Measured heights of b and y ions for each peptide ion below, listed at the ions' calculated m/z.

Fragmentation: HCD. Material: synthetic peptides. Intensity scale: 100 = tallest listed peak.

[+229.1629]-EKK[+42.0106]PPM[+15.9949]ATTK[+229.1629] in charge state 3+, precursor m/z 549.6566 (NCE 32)
329.210: 18.0 b3(2+)
376.276: 19.0 y1
377.737: 7.0 b4(2+)
426.263: 4.0 b5(2+)
447.252: 11.0 y6(2+)
477.323: 22.0 y2
487.308: 13.0 b2
495.778: 100.0 y7(2+)
499.781: 17.0 b6(2+)
535.299: 13.0 b7(2+)
578.371: 26.0 y3
580.831: 2.0 y8(2+)
585.823: 4.0 b8(2+)
649.408: 40.0 y4
657.413: 59.0 b3
796.444: 5.0 y5
893.496: 10.0 y6
990.549: 4.0 y7

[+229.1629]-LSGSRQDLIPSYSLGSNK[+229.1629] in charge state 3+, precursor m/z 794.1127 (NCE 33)
376.276: 20.0 y1
487.267: 100.0 b7(2+)
543.809: 60.0 b8(2+)
577.351: 20.0 y3
591.322: 40.0 y9(2+)
600.351: 100.0 b9(2+)
634.372: 80.0 y4
747.456: 20.0 y5
817.441: 40.0 b13(2+)
834.488: 20.0 y6
1181.636: 40.0 y9
1199.695: 20.0 b9

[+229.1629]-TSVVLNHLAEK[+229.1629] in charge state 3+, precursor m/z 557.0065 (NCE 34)
331.218: 2.0 b1
376.276: 21.0 y1
413.753: 18.0 y5(2+)
418.250: 3.0 b2
470.774: 5.0 y6(2+)
490.790: 63.0 b7(2+)
505.318: 28.0 y2
517.318: 15.0 b3
527.316: 2.0 y7(2+)
547.332: 18.0 b8(2+)
576.355: 100.0 y3
582.851: 7.0 b9(2+)
616.387: 25.0 b4
647.372: 2.0 b10(2+)
689.440: 29.0 y4
729.471: 16.0 b5
826.498: 3.0 y5
843.514: 39.0 b6
940.541: 1.0 y6
980.573: 1.0 b7

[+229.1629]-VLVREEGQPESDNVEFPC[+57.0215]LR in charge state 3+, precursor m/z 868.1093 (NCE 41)
175.119: 98.0 y1
273.147: 5.0 y4(2+)
288.203: 23.0 y2
329.239: 79.0 b1
349.250: 15.0 b4(2+)
413.771: 11.0 b5(2+)
442.323: 72.0 b2
448.234: 12.0 y3
478.292: 25.0 b6(2+)
506.803: 18.0 b7(2+)
541.391: 54.0 b3
545.286: 88.0 y4
570.832: 59.0 b8(2+)
619.359: 12.0 b9(2+)
683.880: 31.0 b10(2+)
692.355: 100.0 y5
697.492: 4.0 b4
727.396: 9.0 b11(2+)
784.910: 81.0 b12(2+)
821.397: 43.0 y6
826.535: 3.0 b5
841.931: 67.0 b13(2+)
891.465: 12.0 b14(2+)
920.466: 19.0 y7
955.577: 11.0 b6
955.987: 15.0 b15(2+)
1012.599: 17.0 b7
1034.509: 50.0 y8
1137.545: 3.0 y19(2+)
1140.657: 21.0 b8
1149.536: 9.0 y9
1214.604: 4.0 b19(2+)
1236.568: 23.0 y10
1365.610: 8.0 y11
1462.663: 14.0 y12

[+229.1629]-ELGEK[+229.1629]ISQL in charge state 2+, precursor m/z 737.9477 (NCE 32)
132.102: 1.0 y1
260.160: 4.0 y2
347.193: 3.0 y3
359.213: 56.0 b1
472.297: 29.0 b2
508.313: 40.0 b5(2+)
529.318: 8.0 b3
564.855: 68.0 b6(2+)
608.371: 59.0 b7(2+)
672.400: 100.0 b8(2+)
817.534: 17.0 y5
946.577: 5.0 y6
1003.599: 27.0 y7
1015.619: 3.0 b5
1116.683: 25.0 y8
1128.703: 3.0 b6
1215.735: 3.0 b7

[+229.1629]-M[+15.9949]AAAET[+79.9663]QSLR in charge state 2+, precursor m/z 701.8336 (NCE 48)
175.119: 100.0 y1
288.203: 16.0 y2
375.235: 13.0 y3
377.206: 8.0 b1
448.243: 7.0 b2
503.294: 18.0 y4
519.280: 6.0 b3
590.317: 7.0 b4
719.360: 2.0 b5

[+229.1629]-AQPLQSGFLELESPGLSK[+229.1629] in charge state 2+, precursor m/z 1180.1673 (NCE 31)
301.207: 28.1 b1
376.276: 25.0 y1
429.266: 100.0 b2
463.308: 31.2 y2
526.319: 3.1 b3
576.392: 6.2 y3
633.413: 3.1 y4
639.403: 18.8 b4
730.466: 81.2 y5
767.461: 31.2 b5
817.498: 50.0 y6
854.493: 15.6 b6
911.515: 9.4 b7
946.541: 18.8 y7
966.038: 3.1 y16(2+)
1058.583: 15.6 b8
1059.625: 31.2 y8
1188.667: 12.5 y9
1300.710: 12.5 b10
1301.751: 28.1 y10
1413.794: 6.2 b11
1505.841: 6.2 y12
1542.837: 9.4 b12
1592.873: 6.2 y13
1629.869: 9.4 b13

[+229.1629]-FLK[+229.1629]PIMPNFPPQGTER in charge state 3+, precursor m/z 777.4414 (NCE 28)
175.119: 11.0 y1
392.701: 11.0 y7(2+)
424.294: 34.0 b3(2+)
490.323: 5.0 b2
529.362: 37.0 b5(2+)
571.783: 15.0 y10(2+)
594.883: 100.0 b6(2+)
687.342: 8.0 y6
700.430: 24.0 b8(2+)
773.965: 53.0 b9(2+)
784.395: 42.0 y7
822.491: 4.0 b10(2+)
847.581: 6.0 b3
921.001: 9.0 y14(2+)
931.463: 7.0 y8
977.543: 6.0 y15(2+)
1057.717: 4.0 b5
1142.559: 44.0 y10
1188.758: 13.0 b6
1273.599: 5.0 y11
1483.736: 9.0 y13

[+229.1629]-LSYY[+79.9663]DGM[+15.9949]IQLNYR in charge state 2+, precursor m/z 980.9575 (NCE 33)
175.119: 32.0 y1
338.182: 13.0 y2
343.254: 100.0 b1
430.286: 53.0 b2
452.225: 16.0 y3
565.309: 21.0 y4
593.350: 17.0 b3
693.368: 20.0 y5
806.452: 17.0 y6
836.379: 11.0 b4
951.406: 71.0 b5
1008.428: 13.0 b6
1010.509: 31.0 y8
1125.536: 5.0 y9
1155.463: 8.0 b7
1368.565: 5.0 y10

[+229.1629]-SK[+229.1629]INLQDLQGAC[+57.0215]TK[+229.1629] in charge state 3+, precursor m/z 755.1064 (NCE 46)
317.202: 24.0 b1
337.734: 31.0 b2(2+)
376.276: 58.0 y1
394.276: 22.0 b3(2+)
451.297: 100.0 b4(2+)
477.323: 44.0 y2
507.839: 20.0 b5(2+)
571.869: 19.0 b6(2+)
629.382: 78.0 b7(2+)
637.354: 28.0 y3
674.460: 24.0 b2
685.924: 3.0 b8(2+)
708.391: 11.0 y4
765.413: 29.0 y5
787.544: 8.0 b3
893.471: 6.0 y6
901.587: 24.0 b4
1006.555: 3.0 y7
1014.671: 4.0 b5
1121.582: 1.0 y8
1142.730: 2.0 b6
1257.757: 7.0 b7

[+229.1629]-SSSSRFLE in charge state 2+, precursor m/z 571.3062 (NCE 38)
148.060: 16.0 y1
261.145: 19.0 y2
317.202: 12.0 b1
367.703: 100.0 b5(2+)
404.234: 10.0 b2
441.238: 36.0 b6(2+)
491.266: 27.0 b3
497.780: 50.0 b7(2+)
578.298: 19.0 b4
651.346: 5.0 y5
738.378: 7.0 y6
825.410: 20.0 y7